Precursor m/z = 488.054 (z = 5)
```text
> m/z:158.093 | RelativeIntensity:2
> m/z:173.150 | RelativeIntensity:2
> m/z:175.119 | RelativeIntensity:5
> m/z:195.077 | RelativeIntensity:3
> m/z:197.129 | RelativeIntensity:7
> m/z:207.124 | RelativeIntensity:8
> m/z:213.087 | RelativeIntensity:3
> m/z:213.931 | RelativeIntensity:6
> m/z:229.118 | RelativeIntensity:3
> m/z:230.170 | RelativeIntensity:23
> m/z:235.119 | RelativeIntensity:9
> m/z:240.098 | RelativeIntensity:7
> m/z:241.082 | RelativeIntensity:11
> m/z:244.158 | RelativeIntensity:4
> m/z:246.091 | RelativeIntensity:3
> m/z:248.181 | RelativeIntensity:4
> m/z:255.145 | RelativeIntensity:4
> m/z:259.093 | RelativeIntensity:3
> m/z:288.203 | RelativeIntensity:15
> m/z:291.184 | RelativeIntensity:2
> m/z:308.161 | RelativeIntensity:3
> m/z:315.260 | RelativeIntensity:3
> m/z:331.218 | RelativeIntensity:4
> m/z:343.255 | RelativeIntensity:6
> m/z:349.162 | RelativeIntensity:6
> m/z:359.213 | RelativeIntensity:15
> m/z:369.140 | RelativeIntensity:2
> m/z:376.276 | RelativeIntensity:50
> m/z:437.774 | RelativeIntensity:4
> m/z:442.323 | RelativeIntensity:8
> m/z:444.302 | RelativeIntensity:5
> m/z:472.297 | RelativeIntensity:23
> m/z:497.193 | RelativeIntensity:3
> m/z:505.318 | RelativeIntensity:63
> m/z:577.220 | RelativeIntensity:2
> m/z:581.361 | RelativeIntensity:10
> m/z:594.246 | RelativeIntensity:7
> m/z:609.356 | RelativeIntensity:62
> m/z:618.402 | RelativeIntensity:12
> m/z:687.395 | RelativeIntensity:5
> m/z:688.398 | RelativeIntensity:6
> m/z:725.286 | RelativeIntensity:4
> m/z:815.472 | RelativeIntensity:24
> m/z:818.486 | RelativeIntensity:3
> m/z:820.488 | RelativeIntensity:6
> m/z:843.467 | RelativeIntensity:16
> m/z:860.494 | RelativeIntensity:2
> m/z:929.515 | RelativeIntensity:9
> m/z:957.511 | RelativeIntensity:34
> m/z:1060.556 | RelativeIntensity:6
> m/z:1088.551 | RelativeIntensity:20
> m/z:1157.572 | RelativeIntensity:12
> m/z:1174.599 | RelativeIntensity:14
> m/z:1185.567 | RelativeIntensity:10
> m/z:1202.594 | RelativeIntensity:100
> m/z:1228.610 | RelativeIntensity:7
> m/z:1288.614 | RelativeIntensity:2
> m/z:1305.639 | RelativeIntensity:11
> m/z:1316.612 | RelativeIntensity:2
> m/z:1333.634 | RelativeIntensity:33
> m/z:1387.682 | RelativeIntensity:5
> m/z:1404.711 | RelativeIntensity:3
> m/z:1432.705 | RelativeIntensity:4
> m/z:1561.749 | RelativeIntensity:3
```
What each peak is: {"207.124": "internal-HP-CO", "229.118": "internal-VE", "230.170": "cleaved tag", "235.119": "internal-HP", "241.082": "internal-EE-H2O", "244.158": "y2-H2O^2+", "246.091": "internal-NM", "259.093": "internal-EE", "331.218": "a1", "349.162": "internal-PHN", "359.213": "b1", "376.276": "y1", "444.302": "a2", "472.297": "b2", "497.193": "internal-HNMN", "505.318": "y2", "581.361": "a3", "594.246": "internal-PHNMN", "609.356": "b3", "618.402": "y3", "688.398": "b4-H2O", "725.286": "internal-PHNMNM", "815.472": "a5", "843.467": "b5", "929.515": "a6", "957.511": "b6", "1060.556": "a7", "1088.551": "b7", "1174.599": "a8", "1185.567": "b8-NH3", "1202.594": "b8", "1305.639": "a9", "1316.612": "b9-NH3", "1333.634": "b9", "1404.711": "a10", "1432.705": "b10", "1561.749": "b11"}
Ranked matches:
#1 (+229.16)-EIHPHNMNMVEEQIEK(+229.16), probability 99%
Theoretical neutral mass: 2435.2343 Da | Matched intensity: 83% | Bonds covered: 13 of 15 | Order not shown by the fragments: P4-H5, E12-Q13

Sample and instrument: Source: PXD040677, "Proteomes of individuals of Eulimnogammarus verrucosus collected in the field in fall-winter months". Sample details: organism: Eulimnogammarus verrucosus; material: whole body; setting: lake littoral, field collected. Digestion was done with trypsin. The spectra were recorded on Q Exactive HF. Fragment m/z values are singly charged equivalents where a charge could be assigned, and as recorded otherwise.